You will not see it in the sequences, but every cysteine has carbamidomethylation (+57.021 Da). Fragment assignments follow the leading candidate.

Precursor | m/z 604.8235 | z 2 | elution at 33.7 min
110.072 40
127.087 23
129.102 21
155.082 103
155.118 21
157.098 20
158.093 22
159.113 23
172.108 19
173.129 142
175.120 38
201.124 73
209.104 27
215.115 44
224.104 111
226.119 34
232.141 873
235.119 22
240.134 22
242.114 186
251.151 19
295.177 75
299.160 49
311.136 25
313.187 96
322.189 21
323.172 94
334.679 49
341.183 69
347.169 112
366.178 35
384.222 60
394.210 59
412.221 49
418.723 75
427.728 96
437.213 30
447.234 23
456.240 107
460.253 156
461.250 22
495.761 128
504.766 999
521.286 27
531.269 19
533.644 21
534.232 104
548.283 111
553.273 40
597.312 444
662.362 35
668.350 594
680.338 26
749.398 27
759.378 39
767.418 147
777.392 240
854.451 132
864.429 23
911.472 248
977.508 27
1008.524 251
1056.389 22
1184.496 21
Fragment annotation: imm(H) at 110.072; int(PG-CO) at 127.087; int(PG) at 155.082; y1-NH3 at 158.093; a2 at 173.129; y1 at 175.120; b2 at 201.124; int(AH) at 209.104; y2-NH3 at 215.115; int(SPG-H2O) at 224.104; y2 at 232.141; int(SPG) at 242.114; int(HL) at 251.151; int(AHL) at 322.189; y6^2 at 334.679; int(PGSV) at 341.183; y3 at 347.169; int(HLD) at 366.178; int(PGSVA) at 412.221; y8-H2O^2 at 418.723; y8^2 at 427.728; int(AHLD) at 437.213; y9-H2O^2 at 447.234; y9^2 at 456.240; y4 at 460.253; y10-H2O^2 at 495.761; y10^2 at 504.766; y11^2 at 548.283; y5 at 597.312; y6 at 668.350; b8 at 749.398; y7 at 767.418; y8 at 854.451; y9 at 911.472; b10 at 977.508; y10 at 1008.524
Candidate peptides:
* LSPGSVAHLDGR, 0.99
Modifications: none | Mass error: +1.3 ppm | Explained intensity: 82% | Bonds covered: 11 of 11 | From protein: Pro-interleukin-16 (IL16, Q14005) | Position in protein: 387-398 | Observed mass: 1207.632 Da

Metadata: The sample was taken from Homo sapiens. Fragmented by HCD.